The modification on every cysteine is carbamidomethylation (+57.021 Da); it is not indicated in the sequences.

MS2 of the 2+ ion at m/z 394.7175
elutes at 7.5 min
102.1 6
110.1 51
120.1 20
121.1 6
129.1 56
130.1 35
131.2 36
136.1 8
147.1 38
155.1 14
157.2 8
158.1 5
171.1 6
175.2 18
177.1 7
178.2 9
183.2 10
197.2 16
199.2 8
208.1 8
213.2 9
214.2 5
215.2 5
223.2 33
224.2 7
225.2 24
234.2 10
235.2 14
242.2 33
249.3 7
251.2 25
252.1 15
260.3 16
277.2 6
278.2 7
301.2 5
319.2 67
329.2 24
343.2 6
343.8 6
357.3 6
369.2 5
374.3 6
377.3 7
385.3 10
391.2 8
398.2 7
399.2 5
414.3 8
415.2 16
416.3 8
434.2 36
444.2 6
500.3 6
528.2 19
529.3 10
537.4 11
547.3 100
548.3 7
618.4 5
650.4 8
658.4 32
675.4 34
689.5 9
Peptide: LQIDGSR 0.99
Molecular formula: C32H57N11O12
Monoisotopic mass: 787.4188 Da
Precursor mass error: +2.1 ppm
Bonds covered: 5 of 6
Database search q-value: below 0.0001
Protein match: Lyase (Nmar_1199, A9A5U0)
Residues: 175-181
Organism: Nitrosopumilus maritimus
Neutral mass: 787.420 Da
Order taken from the database: G5-S6
Fragment matches:
- 157.2: y1-H2O
- 175.2: y1
- 225.2: b2-NH3
- 242.2: b2
- 301.2: y3-H2O
- 319.2: y3
- 434.2: y4
- 547.3: y5
- 548.3: y5 isotope
- 675.4: y6

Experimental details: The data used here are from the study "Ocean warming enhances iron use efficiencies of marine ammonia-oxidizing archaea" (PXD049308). The sample was sourced from Nitrosopumilus maritimus SCM1. Experimental condition: strain: SCM1; material: whole cells; medium: trace metal clean medium with 1 mM ammonia. Cleaved with trypsin. Acquisition was done on Orbitrap Fusion. Fragment m/z values are accurate only to about 0.5.